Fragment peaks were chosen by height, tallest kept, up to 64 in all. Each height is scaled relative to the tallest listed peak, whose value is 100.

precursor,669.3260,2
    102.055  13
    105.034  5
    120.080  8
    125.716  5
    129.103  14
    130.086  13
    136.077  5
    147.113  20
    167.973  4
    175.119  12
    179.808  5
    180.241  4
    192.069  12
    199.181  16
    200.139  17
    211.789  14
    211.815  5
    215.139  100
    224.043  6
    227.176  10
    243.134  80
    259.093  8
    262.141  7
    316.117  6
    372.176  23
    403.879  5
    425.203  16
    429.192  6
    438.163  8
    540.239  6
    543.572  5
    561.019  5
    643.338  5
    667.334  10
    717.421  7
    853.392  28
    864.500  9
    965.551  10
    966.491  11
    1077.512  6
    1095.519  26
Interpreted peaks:
147.113	y1
262.141	y2
425.203	y3
667.334	y5
853.392	y7
1095.519	y9
243.134	b2
372.176	b3
129.103	y1-H2O
130.086	y1-NH3
1077.512	y9-H2O
215.139	a2
259.093	internal EE
102.055	imm(E)
136.077	imm(Y)
First choice: LEELADELYDK
Confidence: 99%
PTMs: none
Elemental formula: C59H92N12O23
Theoretical neutral mass: 1336.6398 Da
Explained intensity: 64%
Cleavages seen: 7 of 10
Observed mass: 1336.637 Da
Order taken from the database: L1-E2, A5-D6, E7-L8

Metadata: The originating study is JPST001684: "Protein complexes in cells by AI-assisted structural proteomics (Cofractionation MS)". Sample from Bacillus subtilis subsp. subtilis str. 168. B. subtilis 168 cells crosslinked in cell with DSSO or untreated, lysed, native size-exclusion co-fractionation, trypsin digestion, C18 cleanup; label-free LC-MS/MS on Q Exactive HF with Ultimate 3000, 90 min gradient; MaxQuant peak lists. Conditions of this sample: strain: 168. The digest was prepared with trypsin.